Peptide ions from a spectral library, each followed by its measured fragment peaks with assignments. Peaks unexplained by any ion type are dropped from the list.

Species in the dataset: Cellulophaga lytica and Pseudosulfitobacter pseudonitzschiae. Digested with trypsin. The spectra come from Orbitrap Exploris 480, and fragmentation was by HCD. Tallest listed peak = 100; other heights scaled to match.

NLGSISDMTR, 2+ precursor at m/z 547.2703
175.119 3 y1
183.113 9 internal SI-H2O
200.139 60 a2
201.122 2 internal SI
211.107 2 b2-NH3
228.134 19 b2
268.130 3 b3-NH3
285.156 3 b3
354.178 4 b4-H2O
355.163 1 b4-NH3
372.187 2 b4
396.188 2 y7-H2O^2
407.207 9 y3
522.236 4 y4
538.260 1 parent-H2O^2
538.754 1 parent-NH3^2
609.266 27 y5
722.351 13 y6
809.383 17 y7
848.393 6 y8-H2O
866.404 100 y8
979.490 2 y9
ID confidence: high, 99%